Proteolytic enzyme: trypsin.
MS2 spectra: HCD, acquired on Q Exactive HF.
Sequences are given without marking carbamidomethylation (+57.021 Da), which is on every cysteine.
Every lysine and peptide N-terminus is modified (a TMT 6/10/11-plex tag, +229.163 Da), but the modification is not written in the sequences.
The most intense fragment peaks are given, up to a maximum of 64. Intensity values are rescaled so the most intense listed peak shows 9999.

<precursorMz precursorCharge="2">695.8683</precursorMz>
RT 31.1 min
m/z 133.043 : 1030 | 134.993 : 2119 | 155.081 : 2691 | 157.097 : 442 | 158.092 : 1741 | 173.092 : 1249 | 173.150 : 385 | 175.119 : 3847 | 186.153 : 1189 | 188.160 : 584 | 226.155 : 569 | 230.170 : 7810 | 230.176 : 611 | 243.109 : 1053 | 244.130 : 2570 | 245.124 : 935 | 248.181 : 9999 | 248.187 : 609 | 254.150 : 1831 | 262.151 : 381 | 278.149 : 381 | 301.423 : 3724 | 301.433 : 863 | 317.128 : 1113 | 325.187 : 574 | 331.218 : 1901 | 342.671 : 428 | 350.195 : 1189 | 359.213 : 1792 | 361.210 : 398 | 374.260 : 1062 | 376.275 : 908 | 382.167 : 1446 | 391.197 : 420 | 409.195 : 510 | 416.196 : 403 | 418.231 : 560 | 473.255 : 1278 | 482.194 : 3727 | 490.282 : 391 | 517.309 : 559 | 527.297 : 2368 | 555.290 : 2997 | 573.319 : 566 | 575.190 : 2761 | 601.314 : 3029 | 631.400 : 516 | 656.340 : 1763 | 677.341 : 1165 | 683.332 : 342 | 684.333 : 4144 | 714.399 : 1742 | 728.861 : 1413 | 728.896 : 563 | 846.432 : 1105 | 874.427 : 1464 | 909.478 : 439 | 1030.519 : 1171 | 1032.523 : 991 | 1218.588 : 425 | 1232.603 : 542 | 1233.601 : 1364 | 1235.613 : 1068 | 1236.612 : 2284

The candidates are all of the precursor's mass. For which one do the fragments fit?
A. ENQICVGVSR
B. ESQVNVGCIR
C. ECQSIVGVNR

(A)
Ion types: b and y; matched: 11 for A, 4 for B and 3 for C.

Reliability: high, 99%
What each peak is:
- tag ion, 230.170
- y1, 175.119
- b3, 601.314
- GVS internal, 244.130
- a1, 331.218
- b1, 359.213
- b4, 714.399
- y1-NH3, 158.092
- b5, 874.427
- b2, 473.255
- b7, 1030.519
- y6, 677.341
- CVG internal, 317.128
- a5, 846.432
- immonium C(cam), 133.043
- y9, 1032.523
- y2-NH3, 245.124
- a3, 573.319
- y5, 517.309
- CVGV internal, 416.196
- y2, 262.151